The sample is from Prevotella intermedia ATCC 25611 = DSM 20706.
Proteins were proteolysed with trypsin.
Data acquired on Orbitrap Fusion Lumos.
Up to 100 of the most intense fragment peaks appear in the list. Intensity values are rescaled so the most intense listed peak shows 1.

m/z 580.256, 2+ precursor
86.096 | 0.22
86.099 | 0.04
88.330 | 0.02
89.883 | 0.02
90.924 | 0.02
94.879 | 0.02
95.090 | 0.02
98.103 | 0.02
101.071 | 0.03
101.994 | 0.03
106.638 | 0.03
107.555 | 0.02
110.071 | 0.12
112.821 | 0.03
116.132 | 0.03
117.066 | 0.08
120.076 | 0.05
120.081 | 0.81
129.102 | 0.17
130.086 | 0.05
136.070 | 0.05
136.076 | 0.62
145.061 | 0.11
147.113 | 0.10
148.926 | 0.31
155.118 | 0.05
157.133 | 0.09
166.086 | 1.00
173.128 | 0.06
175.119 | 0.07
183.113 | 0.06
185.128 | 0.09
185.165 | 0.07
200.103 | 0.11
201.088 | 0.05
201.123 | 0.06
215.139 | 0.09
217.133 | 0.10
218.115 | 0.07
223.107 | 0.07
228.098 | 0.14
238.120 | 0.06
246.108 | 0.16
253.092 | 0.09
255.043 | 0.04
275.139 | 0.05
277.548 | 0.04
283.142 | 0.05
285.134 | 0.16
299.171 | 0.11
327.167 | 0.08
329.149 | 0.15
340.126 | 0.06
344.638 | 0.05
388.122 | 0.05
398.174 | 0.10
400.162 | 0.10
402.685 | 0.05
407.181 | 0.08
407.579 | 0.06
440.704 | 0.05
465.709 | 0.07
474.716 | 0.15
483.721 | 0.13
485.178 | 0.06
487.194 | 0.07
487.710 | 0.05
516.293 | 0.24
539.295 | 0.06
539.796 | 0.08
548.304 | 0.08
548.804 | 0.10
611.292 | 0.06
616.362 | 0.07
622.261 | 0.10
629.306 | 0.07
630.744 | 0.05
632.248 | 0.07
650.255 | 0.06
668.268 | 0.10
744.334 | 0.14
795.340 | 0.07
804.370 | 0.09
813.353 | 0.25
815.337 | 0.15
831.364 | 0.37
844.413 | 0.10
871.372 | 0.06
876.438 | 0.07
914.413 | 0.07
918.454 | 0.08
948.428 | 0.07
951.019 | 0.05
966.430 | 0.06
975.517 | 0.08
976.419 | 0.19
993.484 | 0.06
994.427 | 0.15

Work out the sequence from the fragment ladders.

Precursor neutral mass is 1158.497 Da (m/z 580.256, charge state 2+).

y ions: C-terminus first, starting mass water plus a proton (19.018):
y1 166.086: +147.068 = F
y2 329.149: +163.063 = Y
y? 668.268: +339.119 = a stretch that the mass alone does not identify
y? 815.337: +147.069 = F
y? 914.413: +99.076 = V
From: last y ion; to: whole peptide (MH+); difference: 245.09 = a gap, perhaps M + N

b series read N-terminus first; origin at a proton (1.007):
b2 145.061: +144.054 = a gap, perhaps G + S
b3 246.108: +101.047 = T
b? 629.306: +383.198 = a stretch that the mass alone does not identify
b? 744.334: +115.028 = D
b? 831.364: +87.030 = S
b? 994.427: +163.063 = Y
Spacing between the final b ion and MH+ minus water: 147.07 = F

Joining the ladders at b 629.306 and y 668.268: 137.06 = H

From these steps alone: [144.054 Da]TVFHDSYF.

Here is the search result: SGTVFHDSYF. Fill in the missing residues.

144.054: SG, 144.053 by calculation
Its calculated mass is 1158.498 Da, and the precursor gives 1158.497.

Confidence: firm, 99%
Marked peaks:
110.071 H immonium
117.066 a2
120.081 F immonium
136.076 Y immonium
145.061 b2
166.086 y1
173.128 TV-CO internal
183.113 TV-H2O internal
201.123 TV internal
218.115 a3
228.098 b3-H2O
246.108 b3
253.092 HD internal
285.134 FH internal
327.167 b4-H2O
329.149 y2
340.126 HDS internal
398.174 y3-H2O
400.162 FHD internal
407.181 b8-H2O++
487.194 FHDS internal
611.292 b6-H2O
629.306 b6
650.255 y5-H2O
668.268 y5
744.334 b7
813.353 b8-H2O
815.337 y6
831.364 b8
914.413 y7
966.430 a9
976.419 b9-H2O
994.427 b9